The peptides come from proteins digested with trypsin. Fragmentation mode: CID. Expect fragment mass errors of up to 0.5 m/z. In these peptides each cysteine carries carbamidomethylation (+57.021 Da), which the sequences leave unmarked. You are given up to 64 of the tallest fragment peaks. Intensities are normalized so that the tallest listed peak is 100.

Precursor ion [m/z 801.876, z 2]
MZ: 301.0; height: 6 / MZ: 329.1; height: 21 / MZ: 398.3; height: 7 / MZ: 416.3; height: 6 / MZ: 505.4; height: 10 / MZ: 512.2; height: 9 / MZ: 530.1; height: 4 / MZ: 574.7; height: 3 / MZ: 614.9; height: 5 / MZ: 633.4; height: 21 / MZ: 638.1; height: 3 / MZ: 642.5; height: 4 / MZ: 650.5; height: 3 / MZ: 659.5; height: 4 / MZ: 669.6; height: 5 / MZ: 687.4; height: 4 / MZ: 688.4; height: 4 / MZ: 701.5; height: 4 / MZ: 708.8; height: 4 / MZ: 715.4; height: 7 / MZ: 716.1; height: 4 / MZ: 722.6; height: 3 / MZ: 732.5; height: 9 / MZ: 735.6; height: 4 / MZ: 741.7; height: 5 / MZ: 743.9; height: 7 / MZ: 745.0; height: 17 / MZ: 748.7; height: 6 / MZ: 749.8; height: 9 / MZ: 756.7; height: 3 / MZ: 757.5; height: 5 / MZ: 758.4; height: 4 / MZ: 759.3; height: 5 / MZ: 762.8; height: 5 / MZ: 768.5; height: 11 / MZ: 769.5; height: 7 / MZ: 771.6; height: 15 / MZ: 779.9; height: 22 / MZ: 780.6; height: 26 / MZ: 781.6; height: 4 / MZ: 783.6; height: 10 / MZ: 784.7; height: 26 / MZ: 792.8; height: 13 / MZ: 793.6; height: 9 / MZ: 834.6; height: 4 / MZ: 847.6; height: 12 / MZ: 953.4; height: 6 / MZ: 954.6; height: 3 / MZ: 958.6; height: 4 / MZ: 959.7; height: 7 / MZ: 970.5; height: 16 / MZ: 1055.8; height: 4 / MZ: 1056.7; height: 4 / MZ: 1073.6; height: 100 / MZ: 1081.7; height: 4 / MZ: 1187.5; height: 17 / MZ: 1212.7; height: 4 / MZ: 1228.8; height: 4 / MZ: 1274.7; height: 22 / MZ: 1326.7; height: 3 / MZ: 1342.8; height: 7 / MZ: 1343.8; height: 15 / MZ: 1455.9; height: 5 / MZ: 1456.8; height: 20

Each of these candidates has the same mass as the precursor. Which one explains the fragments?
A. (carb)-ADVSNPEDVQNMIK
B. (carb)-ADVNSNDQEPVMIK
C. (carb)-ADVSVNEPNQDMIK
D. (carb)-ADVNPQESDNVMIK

A. b and y ions matched to peaks: 18 for A, 13 for B, 12 for C and 8 for D.

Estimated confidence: 0.85
Explained peaks: 329.1 -> b3 | 398.3 -> b4-H2O | 416.3 -> b4 | 505.4 -> y4 | 512.2 -> b5-H2O | 633.4 -> y5 | 687.4 -> y12^2 | 715.4 -> y6-NH3 | 732.5 -> y6 | 745.0 -> y13^2 | 792.8 -> parent-H2O^2 | 847.6 -> y7 | 953.4 -> b9-NH3 | 954.6 -> b9-NH3+i | 958.6 -> y8-H2O | 970.5 -> b9 | 1073.6 -> y9 | 1187.5 -> y10 | 1212.7 -> b11 | 1274.7 -> y11 | 1326.7 -> b12-NH3 | 1343.8 -> b12 | 1456.8 -> b13